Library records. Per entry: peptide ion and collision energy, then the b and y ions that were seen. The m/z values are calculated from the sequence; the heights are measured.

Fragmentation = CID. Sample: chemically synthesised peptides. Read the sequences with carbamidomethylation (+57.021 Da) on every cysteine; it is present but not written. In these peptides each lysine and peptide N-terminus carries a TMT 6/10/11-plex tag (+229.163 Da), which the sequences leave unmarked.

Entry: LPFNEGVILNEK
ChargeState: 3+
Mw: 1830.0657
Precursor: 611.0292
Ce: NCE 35
mass: [343.254, 366.726, 376.276, 423.268, 501.313, 505.318, 565.835, 587.375, 619.361, 701.418, 732.445, 830.461, 845.529, 887.482, 986.551, 1099.635]
RelativeIntensity: [3.57, 10.71, 57.15, 17.85, 3.57, 39.28, 10.71, 7.14, 100.00, 3.57, 50.00, 7.14, 17.85, 21.43, 67.83, 17.85]
label: ["b1", "y4^2+", "y1", "y5^2+", "y7^2+", "y2", "y8^2+", "b3", "y3", "b4", "y4", "b5", "y5", "b6", "b7", "b8"]

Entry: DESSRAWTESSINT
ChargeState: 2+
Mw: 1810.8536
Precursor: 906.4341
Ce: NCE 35
mass: [345.197, 474.240, 531.264, 561.272, 646.309, 648.304, 650.299, 689.825, 733.341, 734.339, 751.347, 789.883, 804.405, 846.905, 875.442, 1008.463, 1061.521, 1164.564, 1251.596, 1291.612, 1338.628, 1465.676, 1467.671]
RelativeIntensity: [7.69, 7.69, 3.85, 1.92, 13.46, 1.92, 1.92, 1.92, 32.69, 11.54, 5.77, 23.07, 15.38, 46.14, 100.00, 3.85, 5.77, 1.92, 3.85, 3.85, 3.85, 1.92, 7.69]
label: ["b1", "b2", "b7^2+", "b3", "b9^2+", "b4", "y6", "b10^2+", "b11^2+", "y13^2+", "y7", "b12^2+", "b5", "b13^2+", "b6", "y9", "b7", "y10", "y11", "b9", "y12", "b11", "y13"]

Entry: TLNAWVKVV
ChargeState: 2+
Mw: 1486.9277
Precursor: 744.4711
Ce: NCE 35
mass: [331.218, 430.284, 444.302, 558.345, 574.413, 579.366, 629.382, 636.397, 673.481, 685.932, 815.461, 859.560, 914.530, 930.597, 1044.640, 1157.724]
RelativeIntensity: [9.00, 2.00, 11.00, 17.00, 22.00, 2.00, 18.01, 100.00, 21.00, 74.02, 16.00, 16.00, 17.00, 12.00, 17.00, 11.00]
label: ["b1", "y5^2+", "b2", "b3", "y3", "y8^2+", "b4", "b7^2+", "y4", "b8^2+", "b5", "y5", "b6", "y6", "y7", "y8"]

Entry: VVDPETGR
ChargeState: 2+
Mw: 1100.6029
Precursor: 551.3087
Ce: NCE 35
mass: [175.119, 329.239, 333.188, 428.307, 543.334, 559.283, 769.429, 773.379, 927.498]
RelativeIntensity: [1.00, 3.00, 12.00, 2.00, 100.00, 81.98, 7.00, 2.00, 2.00]
label: ["y1", "b1", "y3", "b2", "b3", "y5", "b5", "y7", "b7"]

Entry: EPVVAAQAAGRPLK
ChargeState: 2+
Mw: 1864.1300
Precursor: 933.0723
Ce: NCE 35
mass: [359.213, 376.276, 456.266, 489.360, 555.334, 586.413, 606.375, 640.370, 654.402, 655.909, 705.443, 725.440, 742.514, 745.438, 753.970, 796.477, 799.535, 870.572, 924.535, 941.609, 995.572, 1066.609, 1069.668, 1123.631, 1140.705, 1211.742, 1279.732, 1310.811, 1409.879, 1489.869, 1506.932]
RelativeIntensity: [29.00, 9.00, 5.00, 2.00, 14.00, 25.00, 4.00, 3.00, 20.00, 7.00, 1.00, 18.99, 5.00, 6.00, 100.00, 7.00, 12.00, 23.00, 27.00, 8.00, 6.00, 9.00, 12.00, 5.00, 21.00, 39.99, 15.00, 13.00, 4.00, 10.00, 79.00]
label: ["b1", "y1", "b2", "y2", "b3", "y3", "y10^2+", "b11^2+", "b4", "y11^2+", "y12^2+", "b5", "y4", "b13^2+", "y13^2+", "b6", "y5", "y6", "b7", "y7", "b8", "b9", "y8", "b10", "y9", "y10", "b11", "y11", "y12", "b13", "y13"]